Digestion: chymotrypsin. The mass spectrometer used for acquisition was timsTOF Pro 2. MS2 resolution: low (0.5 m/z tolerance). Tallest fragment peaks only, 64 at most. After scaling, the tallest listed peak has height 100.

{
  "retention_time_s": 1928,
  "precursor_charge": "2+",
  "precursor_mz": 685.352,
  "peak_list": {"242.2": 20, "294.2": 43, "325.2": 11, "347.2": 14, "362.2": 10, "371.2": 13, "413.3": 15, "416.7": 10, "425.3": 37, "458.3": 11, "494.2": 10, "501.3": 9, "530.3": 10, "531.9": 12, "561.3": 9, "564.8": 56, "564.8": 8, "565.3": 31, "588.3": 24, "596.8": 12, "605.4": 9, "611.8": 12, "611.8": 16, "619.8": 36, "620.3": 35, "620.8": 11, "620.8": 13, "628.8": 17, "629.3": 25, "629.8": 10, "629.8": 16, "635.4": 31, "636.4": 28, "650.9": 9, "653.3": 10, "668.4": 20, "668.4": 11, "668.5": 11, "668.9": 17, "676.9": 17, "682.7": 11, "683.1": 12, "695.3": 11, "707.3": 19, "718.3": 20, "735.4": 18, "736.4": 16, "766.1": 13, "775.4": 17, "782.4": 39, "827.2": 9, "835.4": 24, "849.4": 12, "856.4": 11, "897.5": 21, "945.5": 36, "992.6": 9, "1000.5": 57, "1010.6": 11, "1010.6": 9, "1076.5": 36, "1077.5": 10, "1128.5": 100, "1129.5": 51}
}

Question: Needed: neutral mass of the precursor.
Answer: Result 1368.689 Da; calc: (m/z − 1.00728) × 2.

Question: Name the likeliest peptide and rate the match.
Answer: IQKCDFPIMKF [very high, 99%]

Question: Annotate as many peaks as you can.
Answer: 242.2 (b2) | 294.2 (y2) | 425.3 (y3) | 564.8 (y9^2+) | 588.3 (b5) | 628.8 (y10^2+) | 635.4 (y5) | 707.3 (a6) | 718.3 (b6-NH3) | 735.4 (b6) | 782.4 (y6) | 897.5 (y7) | 945.5 (b8) | 1000.5 (y8) | 1076.5 (b9) | 1077.5 (b9 isotope) | 1128.5 (y9) | 1129.5 (y9 isotope)